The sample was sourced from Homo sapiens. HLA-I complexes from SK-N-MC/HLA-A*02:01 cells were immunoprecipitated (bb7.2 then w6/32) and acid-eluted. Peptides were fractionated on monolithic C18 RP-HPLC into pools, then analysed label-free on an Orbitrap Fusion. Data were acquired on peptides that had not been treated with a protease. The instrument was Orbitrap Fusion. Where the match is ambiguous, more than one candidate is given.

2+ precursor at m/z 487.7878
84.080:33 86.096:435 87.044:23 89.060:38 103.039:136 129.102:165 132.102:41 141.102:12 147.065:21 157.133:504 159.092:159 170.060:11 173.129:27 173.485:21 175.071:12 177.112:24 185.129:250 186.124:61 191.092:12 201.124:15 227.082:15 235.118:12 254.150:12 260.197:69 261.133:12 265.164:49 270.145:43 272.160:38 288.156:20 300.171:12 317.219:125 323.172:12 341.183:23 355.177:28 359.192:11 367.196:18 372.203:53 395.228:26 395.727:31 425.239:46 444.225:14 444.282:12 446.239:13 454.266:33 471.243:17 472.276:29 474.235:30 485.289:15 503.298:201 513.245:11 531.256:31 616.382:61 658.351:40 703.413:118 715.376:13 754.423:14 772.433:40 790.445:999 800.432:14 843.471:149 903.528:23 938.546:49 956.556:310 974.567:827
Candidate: ALSSLWGKL [very high]
Error: +1.4 ppm; Explained intensity: 80%; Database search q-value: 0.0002; Protein match: Eukaryotic translation initiation factor 3 subunit E (EIF3E, P60228); Location: 165-173; Observed mass: 973.561 Da; Order not shown by the fragments: none
Matched peaks:
84.080 33 immonium K-NH3
86.096 435 immonium L/I
87.044 23 ?
89.060 38 ?
103.039 136 ?
129.102 165 ?
132.102 41 y1
141.102 12 ?
147.065 21 ?
157.133 504 a2
159.092 159 immonium W
170.060 11 ?
173.129 27 int LS-CO
173.485 21 ?
175.071 12 int SS
177.112 24 ?
185.129 250 b2
186.124 61 int GK
191.092 12 ?
201.124 15 int LS
227.082 15 ?
235.118 12 ?
254.150 12 b3-H2O
260.197 69 y2
261.133 12 ?
265.164 49 ?
270.145 43 int LSS-H2O
272.160 38 b3
288.156 20 int LSS
300.171 12 int LW
317.219 125 y3
323.172 12 ?
341.183 23 b4-H2O
355.177 28 ?
359.192 11 b4
367.196 18 ?
372.203 53 int WGK
395.228 26 ?
395.727 31 y7++
425.239 46 ?
444.225 14 int SLWG
444.282 12 a5
446.239 13 ?
454.266 33 b5-H2O
471.243 17 ?
472.276 29 b5
474.235 30 int SSLW
485.289 15 y4-H2O
503.298 201 y4
513.245 11 ?
531.256 31 ?
616.382 61 y5
658.351 40 b6
703.413 118 y6
715.376 13 b7
754.423 14 ?
772.433 40 y7-H2O
790.445 999 y7
800.432 14 ?
843.471 149 b8
903.528 23 y8
938.546 49 ?
956.556 310 ?
974.567 827 parent